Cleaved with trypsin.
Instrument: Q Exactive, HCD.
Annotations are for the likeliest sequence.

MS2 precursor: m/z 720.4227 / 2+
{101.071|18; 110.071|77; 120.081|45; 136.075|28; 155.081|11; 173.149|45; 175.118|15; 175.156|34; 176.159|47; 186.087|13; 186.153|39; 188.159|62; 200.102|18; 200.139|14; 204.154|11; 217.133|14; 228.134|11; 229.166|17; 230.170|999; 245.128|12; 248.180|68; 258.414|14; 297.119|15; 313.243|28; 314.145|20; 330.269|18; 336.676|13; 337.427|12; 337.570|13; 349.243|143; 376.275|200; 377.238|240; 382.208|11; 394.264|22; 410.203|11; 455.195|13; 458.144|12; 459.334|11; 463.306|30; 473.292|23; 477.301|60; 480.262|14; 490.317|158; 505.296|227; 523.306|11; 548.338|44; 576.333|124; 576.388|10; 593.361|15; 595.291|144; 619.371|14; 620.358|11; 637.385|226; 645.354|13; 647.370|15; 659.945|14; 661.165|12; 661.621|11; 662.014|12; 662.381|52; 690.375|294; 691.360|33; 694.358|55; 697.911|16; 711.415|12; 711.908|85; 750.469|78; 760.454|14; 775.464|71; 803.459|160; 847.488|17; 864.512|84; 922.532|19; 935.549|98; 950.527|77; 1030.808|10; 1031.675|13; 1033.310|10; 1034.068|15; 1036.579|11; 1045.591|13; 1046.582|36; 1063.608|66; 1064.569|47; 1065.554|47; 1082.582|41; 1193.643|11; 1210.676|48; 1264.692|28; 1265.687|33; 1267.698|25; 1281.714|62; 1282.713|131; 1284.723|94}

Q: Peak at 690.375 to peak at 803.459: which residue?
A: Gap: 113.084 | Match: leucine or isoleucine (L/I) | Residue mass: 113.084

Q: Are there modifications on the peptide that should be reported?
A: The answer is yes: a TMT 6/10/11-plex tag on the N-terminus and a TMT 6/10/11-plex tag on K8.

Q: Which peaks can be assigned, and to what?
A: y1 +K(tmt) = 376.275; y2 +N = 490.317; y3 +F = 637.385; y4 +I = 750.469; y5 +N = 864.512; y6 +A = 935.549; y7 +Q = 1063.608; b1 +(tmt)-F = 377.238; b2 +Q = 505.296; b3 +A = 576.333; b4 +N = 690.375; b5 +I = 803.459; b6 +F = 950.527; b7 +N = 1064.569; y2-NH3 = 473.292; y3-H2O = 619.371; y3-NH3 = 620.358; y5-NH3 = 847.488; a1 = 349.243; a2 = 477.301; a3 = 548.338; a4 = 662.381; a5 = 775.464; a6 = 922.532; a7 = 1036.579; prec-H2O(2+) = 711.415; prec-NH3(2+) = 711.908; int. AN = 186.087; int. QA = 200.102; int. NI-CO = 200.139; int. NI = 228.134; int. QAN = 314.145; imm(Q) = 101.071; imm(F) = 120.081; intact tag = 230.170

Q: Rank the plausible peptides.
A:
#1 (tmt)-FQANIFNK(tmt) (prob. 0.99)

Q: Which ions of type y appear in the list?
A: y1, y2, y3, y4, y5, y6 and y7.

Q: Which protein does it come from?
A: Myosin phosphatase Rho-interacting protein (Mprip, P97434), residues 12 to 19 (other genes whose proteins hold it: 1).

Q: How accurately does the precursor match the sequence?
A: Error in ppm: -2.1 (calculated m/z 720.4242).